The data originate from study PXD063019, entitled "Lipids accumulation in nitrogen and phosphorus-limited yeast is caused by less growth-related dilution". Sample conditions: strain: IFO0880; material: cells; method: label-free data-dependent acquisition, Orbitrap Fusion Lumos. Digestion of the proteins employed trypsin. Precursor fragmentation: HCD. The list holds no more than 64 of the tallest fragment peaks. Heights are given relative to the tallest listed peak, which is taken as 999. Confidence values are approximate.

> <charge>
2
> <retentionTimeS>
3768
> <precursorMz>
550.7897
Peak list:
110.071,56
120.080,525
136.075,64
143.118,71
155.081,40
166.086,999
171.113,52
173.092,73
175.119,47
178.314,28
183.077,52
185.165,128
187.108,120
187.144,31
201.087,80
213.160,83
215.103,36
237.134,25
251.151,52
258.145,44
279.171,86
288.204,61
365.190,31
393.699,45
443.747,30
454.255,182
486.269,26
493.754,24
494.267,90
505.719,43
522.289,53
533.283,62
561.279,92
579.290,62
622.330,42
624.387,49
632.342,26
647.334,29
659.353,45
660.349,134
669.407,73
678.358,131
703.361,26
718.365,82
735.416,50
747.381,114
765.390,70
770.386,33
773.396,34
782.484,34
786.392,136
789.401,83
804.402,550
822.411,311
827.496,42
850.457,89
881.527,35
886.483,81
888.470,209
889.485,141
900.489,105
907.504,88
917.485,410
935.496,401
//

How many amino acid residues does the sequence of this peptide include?
A total of 10 residues.

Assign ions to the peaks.
110.071 = H immonium, 120.080 = F immonium, 143.118 = GL-28 internal, 166.086 = y1, 171.113 = GL internal, 173.092 = a2, 183.077 = b2-18, 187.108 = VS internal, 201.087 = b2, 237.134 = HV internal, 258.145 = SGL internal, 279.171 = y2, 486.269 = y9(2+), 522.289 = y5, 561.279 = b5-18, 579.290 = b5, 659.353 = y6, 660.349 = b6-18, 678.358 = b6, 747.381 = b7-18, 765.390 = b7, 770.386 = y7-17, 804.402 = b8-18, 822.411 = b8, 900.489 = y8, 907.504 = a9, 917.485 = b9-18, 935.496 = b9

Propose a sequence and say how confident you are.
EALQHVSGLF
ID confidence: 99%

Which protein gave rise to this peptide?
RHTO0S15e04918g1_1 (RHTO0S_15e04918g, A0A061BDI5, Rhodotorula toruloides), residues 133 to 142; number of other genes with the same peptide: 2.